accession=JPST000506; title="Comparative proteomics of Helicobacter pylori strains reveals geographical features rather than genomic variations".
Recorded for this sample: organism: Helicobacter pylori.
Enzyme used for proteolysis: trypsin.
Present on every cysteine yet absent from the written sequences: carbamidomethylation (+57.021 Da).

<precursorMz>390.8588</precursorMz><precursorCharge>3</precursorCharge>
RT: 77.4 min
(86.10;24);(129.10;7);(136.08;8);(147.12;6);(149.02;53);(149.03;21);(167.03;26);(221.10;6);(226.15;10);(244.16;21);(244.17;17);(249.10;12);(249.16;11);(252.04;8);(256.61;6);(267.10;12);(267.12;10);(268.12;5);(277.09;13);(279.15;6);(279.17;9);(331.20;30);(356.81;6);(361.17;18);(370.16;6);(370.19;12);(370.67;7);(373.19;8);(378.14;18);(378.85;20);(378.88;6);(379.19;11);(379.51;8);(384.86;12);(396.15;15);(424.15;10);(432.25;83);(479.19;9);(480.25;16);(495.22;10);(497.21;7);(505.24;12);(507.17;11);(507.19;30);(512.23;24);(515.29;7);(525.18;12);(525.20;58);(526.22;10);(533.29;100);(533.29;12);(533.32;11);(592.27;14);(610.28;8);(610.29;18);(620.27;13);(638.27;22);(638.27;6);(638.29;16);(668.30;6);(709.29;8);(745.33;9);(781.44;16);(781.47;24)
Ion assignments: 244.16 y(2) +PK; 331.20 y(3) +S; 432.25 y(4) +T; 533.29 y(5) +T; 267.10 b(2) +EH; 396.15 b(3) +E; 525.20 b(4) +E; 638.27 b(5) +I; 370.16 b(6)++ +T; 129.10 y(1)-H2O; 226.15 y(2)-H2O; 515.29 y(5)-H2O; 249.10 b(2)-H2O; 378.14 b(3)-H2O; 507.19 b(4)-H2O; 620.27 b(5)-H2O; 361.17 b(6)-H2O++; 610.28 a(5); 384.86 parent-H2O+++; 86.10 imm(L/I)
Assignment: EHEEITTSPK
Est. probability: 99%
Lower-ranked matches: none found
Mods: none | Calculated monoisotopic mass: 1169.5564 Da | Precursor mass error: -1.6 ppm | Explained intensity: 38% | Order taken from the database: E1-H2, P9-K10